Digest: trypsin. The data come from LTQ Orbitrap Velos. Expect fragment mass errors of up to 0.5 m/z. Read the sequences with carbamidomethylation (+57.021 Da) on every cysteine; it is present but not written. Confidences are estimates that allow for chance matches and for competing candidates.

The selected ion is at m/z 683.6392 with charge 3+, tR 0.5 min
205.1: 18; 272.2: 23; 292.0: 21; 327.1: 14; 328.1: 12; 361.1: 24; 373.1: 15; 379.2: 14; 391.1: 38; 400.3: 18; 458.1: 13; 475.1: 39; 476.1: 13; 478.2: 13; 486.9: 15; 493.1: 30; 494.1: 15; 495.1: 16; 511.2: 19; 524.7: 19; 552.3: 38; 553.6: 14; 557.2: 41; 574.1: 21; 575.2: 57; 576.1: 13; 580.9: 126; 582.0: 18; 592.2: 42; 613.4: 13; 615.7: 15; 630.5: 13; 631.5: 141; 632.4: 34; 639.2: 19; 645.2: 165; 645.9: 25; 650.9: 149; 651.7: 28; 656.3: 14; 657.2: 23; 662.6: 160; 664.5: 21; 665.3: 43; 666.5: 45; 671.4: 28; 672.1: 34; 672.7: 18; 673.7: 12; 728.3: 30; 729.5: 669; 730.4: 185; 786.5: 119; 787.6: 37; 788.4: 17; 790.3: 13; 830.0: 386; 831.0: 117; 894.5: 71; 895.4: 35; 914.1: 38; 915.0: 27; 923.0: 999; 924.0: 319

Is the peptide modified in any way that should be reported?
Modified: yes (oxidation on M2).

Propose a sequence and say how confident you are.
1) GM(ox)GESNPVTGNTCDNVKPR (confidence 99%)

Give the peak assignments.
272.2 y2
391.1 b4
552.3 y9++
574.1 b6-H2O
575.2 b6-NH3
576.1 b6-NH3 M+1
580.9 y10++
592.2 b6
631.5 y11++
729.5 y13++
786.5 y14++
830.0 y15++
894.5 y16++
923.0 y17++

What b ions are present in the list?
b4 and b6.

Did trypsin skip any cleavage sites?
Missed cleavages: none.

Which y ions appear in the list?
y2, y9, y10, y11, y13, y14, y15, y16 and y17.